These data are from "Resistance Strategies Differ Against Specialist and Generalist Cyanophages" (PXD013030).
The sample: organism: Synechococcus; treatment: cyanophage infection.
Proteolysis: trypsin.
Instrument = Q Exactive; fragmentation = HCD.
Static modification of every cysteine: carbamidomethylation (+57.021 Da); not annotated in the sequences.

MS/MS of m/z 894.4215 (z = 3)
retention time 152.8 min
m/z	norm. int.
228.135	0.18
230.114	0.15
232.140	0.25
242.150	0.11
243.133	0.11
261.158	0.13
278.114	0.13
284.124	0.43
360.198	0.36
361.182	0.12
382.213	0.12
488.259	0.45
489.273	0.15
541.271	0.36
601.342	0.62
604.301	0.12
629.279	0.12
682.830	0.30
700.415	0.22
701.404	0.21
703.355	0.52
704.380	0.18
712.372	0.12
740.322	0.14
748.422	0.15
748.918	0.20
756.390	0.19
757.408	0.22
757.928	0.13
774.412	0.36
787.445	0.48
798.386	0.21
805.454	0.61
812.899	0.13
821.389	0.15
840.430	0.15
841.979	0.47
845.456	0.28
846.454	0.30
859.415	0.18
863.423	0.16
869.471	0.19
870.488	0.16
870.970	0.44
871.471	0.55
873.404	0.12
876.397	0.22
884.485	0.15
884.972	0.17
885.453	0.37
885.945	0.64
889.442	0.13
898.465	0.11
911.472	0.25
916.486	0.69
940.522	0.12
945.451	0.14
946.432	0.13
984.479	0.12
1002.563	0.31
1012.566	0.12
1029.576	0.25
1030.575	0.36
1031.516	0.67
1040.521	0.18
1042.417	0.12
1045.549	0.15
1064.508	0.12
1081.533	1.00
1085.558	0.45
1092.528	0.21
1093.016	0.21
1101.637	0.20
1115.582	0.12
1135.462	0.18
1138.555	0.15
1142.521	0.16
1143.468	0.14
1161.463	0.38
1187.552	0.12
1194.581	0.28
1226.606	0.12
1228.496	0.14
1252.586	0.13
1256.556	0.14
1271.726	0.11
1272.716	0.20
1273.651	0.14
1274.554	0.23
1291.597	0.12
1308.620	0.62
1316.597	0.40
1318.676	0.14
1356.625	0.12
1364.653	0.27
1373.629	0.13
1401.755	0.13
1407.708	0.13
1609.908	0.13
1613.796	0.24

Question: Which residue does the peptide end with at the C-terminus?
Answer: R, that is, arginine.

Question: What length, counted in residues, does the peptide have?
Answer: A total of 24 residues.

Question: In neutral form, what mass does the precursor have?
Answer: Result 2680.243 Da; calc: (m/z − 1.00728) × 3.

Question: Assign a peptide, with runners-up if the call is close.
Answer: QTSPTNQDSSDLVNYDESVLQQGR, highly likely

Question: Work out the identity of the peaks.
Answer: 232.140 y2, 360.198 y3, 488.259 y4, 601.342 y5, 700.415 y6, 787.445 y7, 916.486 y8, 1031.516 y9, 1194.581 y10, 1308.620 y11, 1407.708 y12, 230.114 b2, 1161.463 b11, 1274.554 b12, 1373.629 b13, 898.465 y8-18, 1291.597 y11-17, 740.322 b7-17, 1143.468 b11-18, 1256.556 b12-18

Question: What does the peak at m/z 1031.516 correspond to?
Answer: m/z 1031.516 is y9: the last 9 residues (DESVLQQGR), charge 1+.

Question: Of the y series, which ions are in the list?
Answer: y2, y3, y4, y5, y6, y7, y8, y9, y10, y11 and y12.

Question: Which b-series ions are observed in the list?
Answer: b2, b11, b12 and b13.

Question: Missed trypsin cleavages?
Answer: No.